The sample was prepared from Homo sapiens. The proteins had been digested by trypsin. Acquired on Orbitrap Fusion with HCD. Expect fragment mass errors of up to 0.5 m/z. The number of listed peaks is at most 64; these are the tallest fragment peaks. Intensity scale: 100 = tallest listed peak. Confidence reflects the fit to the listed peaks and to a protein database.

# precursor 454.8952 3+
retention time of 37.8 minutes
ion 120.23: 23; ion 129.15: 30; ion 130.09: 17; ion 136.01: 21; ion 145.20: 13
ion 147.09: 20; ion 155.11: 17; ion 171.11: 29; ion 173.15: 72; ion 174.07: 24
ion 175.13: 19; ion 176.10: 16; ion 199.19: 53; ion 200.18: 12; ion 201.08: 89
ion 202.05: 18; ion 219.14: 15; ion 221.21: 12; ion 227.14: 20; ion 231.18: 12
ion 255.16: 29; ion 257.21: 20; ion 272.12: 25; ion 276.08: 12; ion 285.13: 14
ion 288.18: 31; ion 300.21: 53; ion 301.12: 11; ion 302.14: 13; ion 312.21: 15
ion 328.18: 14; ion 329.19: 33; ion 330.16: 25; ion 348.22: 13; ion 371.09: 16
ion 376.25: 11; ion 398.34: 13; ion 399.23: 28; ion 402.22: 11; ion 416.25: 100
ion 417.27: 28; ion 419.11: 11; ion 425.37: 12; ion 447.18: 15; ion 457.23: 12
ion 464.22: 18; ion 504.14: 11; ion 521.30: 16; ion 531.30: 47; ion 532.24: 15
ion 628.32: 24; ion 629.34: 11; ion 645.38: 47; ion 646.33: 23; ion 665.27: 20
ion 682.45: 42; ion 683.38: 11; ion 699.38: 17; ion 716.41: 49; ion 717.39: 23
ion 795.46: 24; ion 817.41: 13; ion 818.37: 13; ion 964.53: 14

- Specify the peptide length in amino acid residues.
  A total of 13 residues.

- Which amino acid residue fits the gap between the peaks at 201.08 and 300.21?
  Gap of 99.13 observed, consistent with residue mass 99.07 for valine (V).

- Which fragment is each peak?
  175.13	y1
329.19	y3
416.25	y4
531.30	y5
645.38	y6
716.41	y7
817.41	y8
964.53	y9
201.08	b2
300.21	b3
399.23	b4
255.16	y2-NH3
312.21	y3-NH3
628.32	y6-NH3
173.15	a2
272.12	y2 or a3
120.23	Imm-F
417.27	y4 isotope
629.34	y6-NH3 isotope
717.39	y7 isotope

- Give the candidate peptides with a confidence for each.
  AEVVFTANDSGPR (prob. 0.99)

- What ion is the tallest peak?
  The identity of the m/z 416.25 peak is y4: the last 4 residues (SGPR), charge 1+.

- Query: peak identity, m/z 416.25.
  You are looking at y4 at m/z 416.25, which corresponds to the last 4 residues (SGPR), charge 1+.

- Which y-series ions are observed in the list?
  y1, y3, y4, y5, y6, y7, y8 and y9.